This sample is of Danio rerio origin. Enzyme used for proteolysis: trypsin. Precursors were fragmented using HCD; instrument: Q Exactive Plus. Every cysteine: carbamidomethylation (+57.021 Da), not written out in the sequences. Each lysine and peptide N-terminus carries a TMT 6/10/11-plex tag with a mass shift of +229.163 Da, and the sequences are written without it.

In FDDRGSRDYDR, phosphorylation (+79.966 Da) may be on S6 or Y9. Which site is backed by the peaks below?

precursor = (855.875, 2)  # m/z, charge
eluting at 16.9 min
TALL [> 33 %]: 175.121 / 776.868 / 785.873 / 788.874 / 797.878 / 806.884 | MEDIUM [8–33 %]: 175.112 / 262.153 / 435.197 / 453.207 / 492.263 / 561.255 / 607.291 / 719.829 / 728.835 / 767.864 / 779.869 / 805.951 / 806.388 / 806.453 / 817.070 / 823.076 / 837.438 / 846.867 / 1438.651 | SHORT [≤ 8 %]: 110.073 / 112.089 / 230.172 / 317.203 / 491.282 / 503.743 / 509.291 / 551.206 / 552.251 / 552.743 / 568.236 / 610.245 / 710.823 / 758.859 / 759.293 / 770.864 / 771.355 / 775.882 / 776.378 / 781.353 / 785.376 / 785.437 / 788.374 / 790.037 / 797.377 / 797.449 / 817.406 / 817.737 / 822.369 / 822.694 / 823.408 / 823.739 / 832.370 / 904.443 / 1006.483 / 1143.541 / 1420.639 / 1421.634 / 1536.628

y3 at 453.207 and y4 at 568.236: consistent with S6, not with Y9. Answer: S6 (FDDRGS(+79.97)RDYDR).

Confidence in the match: firm
Identified fragments:
175.121	y1
453.207	y3
568.236	y4
610.245	y9(2+)
492.263	b2
607.291	b3
1536.628	b10
435.197	y3-H2O
551.206	y4-NH3
1006.483	y8-H3PO4
503.743	y8-H3PO4(2+)
561.255	y9-H3PO4(2+)
1438.651	b10-H3PO4
719.829	b10-H3PO4(2+)
806.884	p-H3PO4(2+)
846.867	p-H2O(2+)
230.172	cleaved tag